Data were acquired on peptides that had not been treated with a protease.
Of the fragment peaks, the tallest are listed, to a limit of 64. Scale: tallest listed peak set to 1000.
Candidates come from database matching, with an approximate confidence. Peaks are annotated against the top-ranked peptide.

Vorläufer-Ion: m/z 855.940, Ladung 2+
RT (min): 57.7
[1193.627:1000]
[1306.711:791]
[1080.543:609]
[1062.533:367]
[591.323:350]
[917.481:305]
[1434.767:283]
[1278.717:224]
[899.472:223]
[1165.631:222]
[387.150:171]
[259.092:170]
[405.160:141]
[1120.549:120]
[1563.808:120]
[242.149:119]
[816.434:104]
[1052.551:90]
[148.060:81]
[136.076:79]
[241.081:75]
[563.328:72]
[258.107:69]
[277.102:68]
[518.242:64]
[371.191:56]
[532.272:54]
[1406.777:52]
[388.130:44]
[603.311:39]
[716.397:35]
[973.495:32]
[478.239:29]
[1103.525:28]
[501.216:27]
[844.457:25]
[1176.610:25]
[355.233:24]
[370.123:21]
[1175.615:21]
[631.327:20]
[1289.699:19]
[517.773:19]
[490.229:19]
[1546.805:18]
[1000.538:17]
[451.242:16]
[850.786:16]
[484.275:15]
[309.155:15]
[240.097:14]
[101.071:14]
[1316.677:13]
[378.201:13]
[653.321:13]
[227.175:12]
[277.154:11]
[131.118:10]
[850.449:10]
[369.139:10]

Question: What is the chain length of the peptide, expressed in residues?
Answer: Peptide length = 14 residues.

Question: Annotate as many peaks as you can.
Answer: b_10 1193.63 | b_11 1306.71 | b_9 1080.54 | b_9-18 1062.53 | b_5 591.32 | b_8 917.48 | b_12 1434.77 | a_11 1278.72 | b_8-18 899.47 | a_10 1165.63 | y_3-18 387.15 | y_2-18 259.09 | y_3 405.16 | y_9 1120.55 | b_13 1563.81 | internal-IQ 242.15 | b_7 816.43 | a_9 1052.55 | y_1 148.06 | imm(Y) 136.08 | a_5 563.33 | internal-QE 258.11 | y_2 277.10 | y_4 518.24 | internal-IQE 371.19 | a_12 1406.78 | y_3-17 388.13 | internal-PQTYI 603.31 | internal-PQTYII 716.40 | b_4 478.24 | y_9-17 1103.53 | y_4-17 501.22 | b_10-17 1176.61 | internal-IIQ 355.23 | b_10-18 1175.62 | y_5 631.33 | internal-PQTY 490.23 | internal-IIQE 484.28 | internal-QE-18 240.10 | imm(Q) 101.07 | internal-TYL 378.20 | internal-II 227.18 | internal-YL 277.15

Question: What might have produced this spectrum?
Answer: RGTYLPQTYIIQEE
Match probability: 99%

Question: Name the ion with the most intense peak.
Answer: m/z 1193.627 is b_10: the first 10 residues (RGTYLPQTYI), charge 1+.

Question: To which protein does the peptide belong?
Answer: Integral membrane protein 2C (ITM2C, A2VDN0), residues 192 to 205.

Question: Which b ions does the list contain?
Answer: b4, b5, b7, b8, b9, b10, b11, b12 and b13.